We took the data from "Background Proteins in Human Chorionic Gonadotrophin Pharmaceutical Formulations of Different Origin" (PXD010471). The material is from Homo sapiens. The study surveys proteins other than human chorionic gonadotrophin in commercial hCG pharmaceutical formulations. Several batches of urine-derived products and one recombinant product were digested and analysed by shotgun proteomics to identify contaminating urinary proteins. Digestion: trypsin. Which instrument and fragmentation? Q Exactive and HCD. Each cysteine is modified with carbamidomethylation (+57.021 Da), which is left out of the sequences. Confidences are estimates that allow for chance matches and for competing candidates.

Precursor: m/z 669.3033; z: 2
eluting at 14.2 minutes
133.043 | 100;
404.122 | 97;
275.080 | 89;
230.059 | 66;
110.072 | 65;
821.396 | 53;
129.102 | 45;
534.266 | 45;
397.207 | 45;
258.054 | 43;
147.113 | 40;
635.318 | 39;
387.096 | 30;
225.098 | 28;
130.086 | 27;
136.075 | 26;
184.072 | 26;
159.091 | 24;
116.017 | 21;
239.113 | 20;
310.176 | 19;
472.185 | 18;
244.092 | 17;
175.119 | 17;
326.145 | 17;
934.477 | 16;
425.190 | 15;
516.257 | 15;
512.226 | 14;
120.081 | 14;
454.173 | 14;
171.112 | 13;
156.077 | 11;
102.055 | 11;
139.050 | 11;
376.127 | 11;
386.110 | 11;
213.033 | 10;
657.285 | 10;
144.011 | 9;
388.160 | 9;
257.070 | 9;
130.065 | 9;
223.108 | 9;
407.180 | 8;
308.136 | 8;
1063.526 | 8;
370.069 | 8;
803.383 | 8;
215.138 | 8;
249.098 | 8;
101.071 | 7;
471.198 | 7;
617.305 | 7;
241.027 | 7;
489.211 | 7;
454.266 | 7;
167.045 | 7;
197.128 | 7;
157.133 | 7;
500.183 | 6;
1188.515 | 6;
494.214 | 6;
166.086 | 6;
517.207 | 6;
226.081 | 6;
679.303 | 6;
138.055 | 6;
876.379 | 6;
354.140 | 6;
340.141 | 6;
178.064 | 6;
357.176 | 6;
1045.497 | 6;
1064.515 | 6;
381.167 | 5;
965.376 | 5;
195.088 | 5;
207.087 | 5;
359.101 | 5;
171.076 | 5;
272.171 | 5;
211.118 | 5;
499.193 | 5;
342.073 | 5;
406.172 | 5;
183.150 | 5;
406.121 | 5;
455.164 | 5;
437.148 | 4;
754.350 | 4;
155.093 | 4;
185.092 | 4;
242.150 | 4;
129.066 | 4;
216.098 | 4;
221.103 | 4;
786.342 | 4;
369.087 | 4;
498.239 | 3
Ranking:
1. CNEIWTHSYK: 0.99
Modifications: only the fixed ones; Formula: C59H84N16O18S; Precursor mass error: +3.8 ppm; Matched intensity: 69%; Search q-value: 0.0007; Termini: one end was not made by the enzyme
Annotated peaks:
102.055,imm(E)
110.072,imm(H)
129.102,y1-H2O
130.086,y1-NH3
133.043,a1
136.075,imm(Y)
147.113,y1
159.091,imm(W)
207.087,internal HS-H2O
211.118,internal TH-CO
216.098,internal NE-CO
221.103,internal TH-H2O
225.098,internal HS
226.081,internal NE-H2O
239.113,internal TH
244.092,internal NE
257.070,b2-H2O
258.054,b2-NH3
275.080,b2
308.136,internal THS-H2O
310.176,y2
326.145,internal THS
357.176,internal NEI
376.127,a3
386.110,b3-H2O
387.096,b3-NH3
388.160,internal HSY
397.207,y3
404.122,b3
407.180,internal WTH-H2O
425.190,internal WTH
471.198,b7++
489.211,a4
499.193,b4-H2O
500.183,b4-NH3
512.226,internal WTHS
516.257,y4-H2O
517.207,b4
534.266,y4
617.305,y5-H2O
635.318,y5
803.383,y6-H2O
821.396,y6
934.477,y7
1063.526,y8